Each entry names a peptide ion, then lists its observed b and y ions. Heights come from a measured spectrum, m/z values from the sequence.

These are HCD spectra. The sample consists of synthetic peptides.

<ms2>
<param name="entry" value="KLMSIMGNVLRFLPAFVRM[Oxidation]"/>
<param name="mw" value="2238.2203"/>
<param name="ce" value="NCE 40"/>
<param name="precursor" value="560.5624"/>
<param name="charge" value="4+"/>
<mz>166.053 211.115 242.186 284.649 322.154 368.694 373.227 415.239 421.223 460.259 568.291 573.343 576.821 622.354 633.363 639.328 682.897 695.888 704.382 704.383 739.919 752.431 761.405 768.429 833.950 875.448 974.516 1087.600</mz>
<rel_int>307 39 181 78 237 414 182 102 502 261 1000 798 34 710 255 573 224 527 118 118 106 218 140 261 80 91 46 46</rel_int>
<annotation>"y1+" "y3++" "b2+" "y4++" "y2+" "y6++" "b3+" "b11+++" "y3+" "b4+" "y4+" "b5+" "y9++" "b11++" "y10++" "y5+" "y11++" "b12++" "y18+++" "b6+" "y12++" "b13++" "b7+" "y13++" "y14++" "b8+" "b9+" "b10+"</annotation>
</ms2>

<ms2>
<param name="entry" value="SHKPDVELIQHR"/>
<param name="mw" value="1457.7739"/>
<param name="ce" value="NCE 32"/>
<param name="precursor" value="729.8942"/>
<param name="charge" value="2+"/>
<mz>175.119 225.098 353.193 553.801 617.849 795.447 894.516 1009.543 1106.595 1234.690</mz>
<rel_int>76 719 154 30 167 42 116 42 1000 84</rel_int>
<annotation>"y1+" "b2+" "b3+" "y9++" "y10++" "y6+" "y7+" "y8+" "y9+" "y10+"</annotation>
</ms2>

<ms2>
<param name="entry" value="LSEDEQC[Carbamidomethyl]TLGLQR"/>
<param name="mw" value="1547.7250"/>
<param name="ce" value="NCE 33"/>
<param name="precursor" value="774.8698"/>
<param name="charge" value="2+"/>
<mz>175.119 201.123 303.178 330.166 416.262 424.226 445.193 473.283 488.256 574.235 586.367 687.415 702.294 847.445 862.325 963.372 975.504 1104.547 1133.478 1219.574 1348.616 1435.648</mz>
<rel_int>251 204 298 35 163 4 132 1000 19 59 410 569 39 976 6 14 607 318 5 390 149 129</rel_int>
<annotation>"y1+" "b2+" "y2+" "b3+" "y3+" "y7++" "b4+" "y4+" "y8++" "b5+" "y5+" "y6+" "b6+" "y7+" "b7+" "b8+" "y8+" "y9+" "b10+" "y10+" "y11+" "y12+"</annotation>
</ms2>

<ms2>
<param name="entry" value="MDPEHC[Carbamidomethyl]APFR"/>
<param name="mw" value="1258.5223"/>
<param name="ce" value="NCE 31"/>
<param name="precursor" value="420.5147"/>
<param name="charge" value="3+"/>
<mz>175.119 247.075 322.187 394.187 419.240 458.708 490.277 507.235 564.748 650.308 787.367 916.409</mz>
<rel_int>312 265 32 1000 619 136 439 921 182 906 567 212</rel_int>
<annotation>"y1+" "b2+" "y2+" "y6++" "y3+" "y7++" "y4+" "y8++" "y9++" "y5+" "y6+" "y7+"</annotation>
</ms2>

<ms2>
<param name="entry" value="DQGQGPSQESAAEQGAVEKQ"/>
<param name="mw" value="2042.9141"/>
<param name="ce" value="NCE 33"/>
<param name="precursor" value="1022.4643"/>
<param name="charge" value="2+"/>
<mz>147.076 244.093 275.171 301.114 404.214 429.173 486.194 503.282 574.320 583.247 631.341 670.279 759.400 779.871 798.338 808.382 872.411 888.442 900.922 927.380 959.479 1014.412 1030.516 1085.449 1117.548 1156.487 1246.591 1285.529 1374.650 1461.682 1558.734</mz>
<rel_int>52 1000 548 434 454 179 193 277 104 22 386 63 226 96 43 109 44 256 42 65 268 23 170 19 319 20 195 15 49 11 11</rel_int>
<annotation>"y1+" "b2+" "y2+" "b3+" "y3+" "b4+" "b5+" "y4+" "y5+" "b6+" "y6+" "b7+" "y7+" "y15++" "b8+" "y16++" "y17++" "y8+" "y18++" "b9+" "y9+" "b10+" "y10+" "b11+" "y11+" "b12+" "y12+" "b13+" "y13+" "y14+" "y15+"</annotation>
</ms2>

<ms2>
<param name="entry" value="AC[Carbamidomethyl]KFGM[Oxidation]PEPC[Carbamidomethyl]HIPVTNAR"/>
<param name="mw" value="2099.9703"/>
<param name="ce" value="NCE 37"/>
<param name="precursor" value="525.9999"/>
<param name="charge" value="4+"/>
<mz>175.119 232.075 329.188 356.151 360.199 404.678 454.259 461.247 469.199 507.238 534.274 560.315 564.260 582.801 657.368 695.848 711.295 770.452 907.511 937.391 1067.542 1164.594 1194.474</mz>
<rel_int>32 73 91 9 10 8 9 121 9 7 11 89 24 55 1000 22 53 107 80 12 9 25 7</rel_int>
<annotation>"y1+" "b2+" "y6++" "b6++" "y3+" "b7++" "y8++" "y4+" "b8++" "b4+" "y9++" "y5+" "b5+" "y10++" "y6+" "y12++" "b6+" "y7+" "y8+" "b8+" "y9+" "y10+" "b10+"</annotation>
</ms2>

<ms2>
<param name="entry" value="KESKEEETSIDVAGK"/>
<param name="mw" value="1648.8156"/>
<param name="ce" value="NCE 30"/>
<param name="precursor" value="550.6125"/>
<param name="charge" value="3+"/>
<mz>147.113 173.092 204.134 258.145 275.171 345.177 366.182 374.240 395.719 430.703 481.227 489.267 524.743 581.285 602.351 638.799 689.383 696.846 731.357 752.362 761.368 790.430 860.400 919.473 1048.516</mz>
<rel_int>554 104 626 129 514 196 164 626 170 241 286 943 310 145 570 709 1000 619 196 585 949 841 182 181 229</rel_int>
<annotation>"y1+" "b3++" "y2+" "b2+" "y3+" "b3+" "b6++" "y4+" "y8++" "b7++" "b8++" "y5+" "b9++" "b10++" "y6+" "b11++" "y7+" "y13++" "b6+" "b14++" "y14++" "y8+" "b7+" "y9+" "y10+"</annotation>
</ms2>

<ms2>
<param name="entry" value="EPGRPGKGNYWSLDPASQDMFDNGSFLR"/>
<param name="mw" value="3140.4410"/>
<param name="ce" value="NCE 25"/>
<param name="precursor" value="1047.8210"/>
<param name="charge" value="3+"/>
<mz>175.119 440.225 621.804 665.298 665.320 693.368 779.376 792.859 808.395 850.373 863.421 906.937 955.463 970.966 1028.480 1056.522 1086.504 1094.000 1201.531 1329.589 1416.621 1429.669 1442.718 1487.658 1557.745 1584.711 1699.738</mz>
<rel_int>133 119 87 115 115 218 1000 896 225 94 82 155 241 106 142 102 284 59 367 175 252 52 61 64 351 603 134</rel_int>
<annotation>"y1+" "b4+" "b11++" "y11++" "b12++" "y6+" "b14++" "y14++" "y7+" "y15++" "b16++" "b17++" "y8+" "b18++" "b19++" "b10+" "y9+" "b20++" "y10+" "y11+" "y12+" "y25++" "b13+" "y13+" "b14+" "y14+" "y15+"</annotation>
</ms2>

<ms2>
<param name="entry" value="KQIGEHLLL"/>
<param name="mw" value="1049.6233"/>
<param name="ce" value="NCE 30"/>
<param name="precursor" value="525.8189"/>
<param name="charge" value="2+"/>
<mz>132.102 245.186 257.161 347.188 358.270 370.245 403.730 460.272 495.329 556.309 624.372 681.393 693.368 794.477 806.452 919.536 922.536</mz>
<rel_int>48 271 42 762 16 59 1000 545 57 88 10 74 530 134 354 23 60</rel_int>
<annotation>"y1+" "y2+" "b2+" "b6++" "y3+" "b3+" "b7++" "b8++" "y4+" "b5+" "y5+" "y6+" "b6+" "y7+" "b7+" "b8+" "y8+"</annotation>
</ms2>

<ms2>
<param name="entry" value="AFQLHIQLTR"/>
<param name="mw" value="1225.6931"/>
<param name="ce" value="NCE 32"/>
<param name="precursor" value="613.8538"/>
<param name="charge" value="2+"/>
<mz>175.119 219.113 276.167 347.171 384.230 440.772 504.801 517.309 578.335 597.314 630.393 767.452 880.536 1008.595</mz>
<rel_int>463 350 63 464 225 102 86 451 179 207 459 1000 536 352</rel_int>
<annotation>"y1+" "b2+" "y2+" "b3+" "y6++" "y7++" "y8++" "y4+" "y9++" "b5+" "y5+" "y6+" "y7+" "y8+"</annotation>
</ms2>

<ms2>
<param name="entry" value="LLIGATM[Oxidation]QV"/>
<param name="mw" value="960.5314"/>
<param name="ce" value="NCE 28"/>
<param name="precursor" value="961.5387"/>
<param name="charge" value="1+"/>
<mz>227.175 246.145 340.259 393.180 397.281 468.318 494.228 565.265 569.366 622.286 716.401 735.371 844.460 848.455</mz>
<rel_int>248 672 58 1000 82 230 875 161 324 720 366 977 376 92</rel_int>
<annotation>"b2+" "y2+" "b3+" "y3+" "b4+" "b5+" "y4+" "y5+" "b6+" "y6+" "b7+" "y7+" "b8+" "y8+"</annotation>
</ms2>

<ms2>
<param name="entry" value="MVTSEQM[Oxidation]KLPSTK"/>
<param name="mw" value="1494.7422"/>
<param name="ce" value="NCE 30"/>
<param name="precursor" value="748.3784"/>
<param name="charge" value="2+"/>
<mz>147.113 231.116 248.160 332.164 335.193 419.196 432.245 545.329 582.800 633.324 673.424 676.297 682.858 820.460 823.332 948.518 951.427 1064.511 1077.561 1164.593 1265.641</mz>
<rel_int>82 396 162 156 82 25 1000 173 167 560 107 35 71 88 27 144 77 302 116 182 336</rel_int>
<annotation>"y1+" "b2+" "y2+" "b3+" "y3+" "b4+" "y4+" "y5+" "y10++" "y11++" "y6+" "b6+" "y12++" "y7+" "b7+" "y8+" "b8+" "b9+" "y9+" "y10+" "y11+"</annotation>
</ms2>